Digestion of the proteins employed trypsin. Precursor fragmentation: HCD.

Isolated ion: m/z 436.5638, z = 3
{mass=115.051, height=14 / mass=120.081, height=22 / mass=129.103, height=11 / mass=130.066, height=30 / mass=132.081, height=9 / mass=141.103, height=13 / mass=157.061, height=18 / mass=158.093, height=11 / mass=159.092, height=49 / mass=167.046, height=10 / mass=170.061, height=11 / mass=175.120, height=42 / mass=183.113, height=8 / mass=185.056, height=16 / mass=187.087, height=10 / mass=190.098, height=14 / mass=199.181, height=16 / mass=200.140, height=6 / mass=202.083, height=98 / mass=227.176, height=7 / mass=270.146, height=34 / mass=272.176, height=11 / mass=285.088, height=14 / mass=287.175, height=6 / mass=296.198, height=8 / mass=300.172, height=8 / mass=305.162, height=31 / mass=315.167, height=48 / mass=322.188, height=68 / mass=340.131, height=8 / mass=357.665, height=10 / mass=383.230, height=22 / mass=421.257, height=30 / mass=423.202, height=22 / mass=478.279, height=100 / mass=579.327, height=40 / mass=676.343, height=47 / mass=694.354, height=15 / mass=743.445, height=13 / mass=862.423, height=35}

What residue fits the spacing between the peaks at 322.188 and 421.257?
The interval measures 99.069 and matches valine (V), residue mass 99.068.

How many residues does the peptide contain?
Peptide length = 11 residues.

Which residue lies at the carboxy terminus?
Arginine, i.e. R.

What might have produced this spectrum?
* SNLLWDTGVFR (confident, 99%)

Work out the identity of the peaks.
175.120 y1, 322.188 y2, 421.257 y3, 478.279 y4, 579.327 y5, 694.354 y6, 202.083 b2, 315.167 b3, 158.093 y1-NH3, 305.162 y2-NH3, 676.343 y6-H2O, 862.423 y7-H2O, 185.056 b2-NH3, 287.175 a3, 199.181 LL-CO internal, 227.176 LL internal, 272.176 LW-CO internal, 300.172 LW internal, 120.081 F immonium, 159.092 W immonium